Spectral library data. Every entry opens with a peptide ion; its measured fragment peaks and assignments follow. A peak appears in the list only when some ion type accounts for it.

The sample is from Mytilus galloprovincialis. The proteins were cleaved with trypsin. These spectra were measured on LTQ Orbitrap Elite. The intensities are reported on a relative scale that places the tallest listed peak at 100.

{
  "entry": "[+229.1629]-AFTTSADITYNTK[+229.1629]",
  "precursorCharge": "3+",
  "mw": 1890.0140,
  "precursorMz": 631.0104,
  "peakList": [[136.076, 45, "imm(Y)"], [230.170, 51, "tag ion"], [273.212, 7, "a1"], [274.103, 7, "internal-SAD"], [301.207, 20, "b1"], [376.275, 28, "y1"], [420.280, 7, "a2"], [448.275, 26, "b2"], [459.311, 7, "y2-18"], [477.323, 26, "y2"], [531.311, 9, "b3-18"], [549.322, 31, "b3"], [573.355, 13, "y3-18"], [574.335, 14, "y3-17"], [591.365, 36, "y3"], [622.374, 6, "a4"], [650.369, 23, "b4"], [709.405, 6, "a5"], [719.391, 29, "b5-18"], [736.416, 6, "y4-18"], [737.402, 31, "b5"], [754.428, 19, "y4"], [808.437, 10, "b6"], [855.474, 11, "y5"], [923.465, 100, "b7"], [1119.586, 6, "b9-18"]]
}
How sure: almost certain

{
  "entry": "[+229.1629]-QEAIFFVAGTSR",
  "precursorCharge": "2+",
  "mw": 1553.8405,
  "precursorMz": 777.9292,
  "peakList": [[120.081, 79, "imm(F)"], [175.119, 39, "y1"], [230.170, 100, "tag ion"], [245.124, 26, "y2-17"], [330.233, 41, "a1"], [358.229, 37, "b1"], [403.195, 14, "y4-17"], [459.276, 22, "a2"], [487.271, 60, "b2"], [491.258, 15, "y5"], [558.308, 81, "b3"], [643.395, 18, "a4"], [671.392, 90, "b4"], [737.395, 20, "y7"], [818.461, 72, "b5"], [884.460, 28, "y8"], [937.530, 14, "a6"], [965.529, 38, "b6"], [997.545, 16, "y9"], [1068.582, 34, "y10"], [1197.626, 25, "y11"], [1554.842, 18, "precursor"]]
}
How sure: almost certain

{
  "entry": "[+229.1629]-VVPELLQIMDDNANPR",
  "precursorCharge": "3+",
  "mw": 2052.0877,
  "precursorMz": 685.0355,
  "peakList": [[230.170, 25, "tag ion"], [255.145, 17, "y2-17"], [272.171, 17, "y2"], [329.237, 38, "b1"], [428.306, 65, "b2"], [571.292, 17, "y5"], [626.404, 18, "a4"], [654.400, 100, "b4"], [739.486, 22, "a5"], [767.484, 46, "b5"], [801.343, 24, "y7"], [880.563, 20, "b6"], [932.382, 35, "y8"], [1045.468, 15, "y9"]]
}
How sure: almost certain